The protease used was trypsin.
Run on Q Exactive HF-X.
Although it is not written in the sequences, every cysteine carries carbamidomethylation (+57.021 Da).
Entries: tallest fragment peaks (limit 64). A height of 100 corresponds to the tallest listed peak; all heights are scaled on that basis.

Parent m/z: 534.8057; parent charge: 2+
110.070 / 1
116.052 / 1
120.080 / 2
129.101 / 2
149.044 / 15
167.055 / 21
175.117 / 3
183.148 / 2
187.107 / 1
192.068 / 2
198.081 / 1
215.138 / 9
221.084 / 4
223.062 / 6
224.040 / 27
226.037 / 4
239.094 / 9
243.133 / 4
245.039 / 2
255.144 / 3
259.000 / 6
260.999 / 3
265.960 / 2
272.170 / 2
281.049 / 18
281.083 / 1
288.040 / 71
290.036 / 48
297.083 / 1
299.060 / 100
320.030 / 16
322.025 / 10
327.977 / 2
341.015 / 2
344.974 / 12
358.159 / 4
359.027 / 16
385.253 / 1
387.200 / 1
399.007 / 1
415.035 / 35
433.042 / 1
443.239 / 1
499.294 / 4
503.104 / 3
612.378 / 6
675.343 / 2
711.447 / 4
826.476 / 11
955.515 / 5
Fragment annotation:
175.117,y1
272.170,y2
385.253,y3
499.294,y4
612.378,y5
711.447,y6
826.476,y7
955.515,y8
243.133,b2
358.159,b3
255.144,y2-17
215.138,a2
Top candidate: IEDVLNLPR
Chance of being right: 90%
Modified residues: none
Elemental formula: C47H81N13O15
Precursor error: -0.6 ppm
Intensity explained: 11%
Cleavages seen: 8 of 8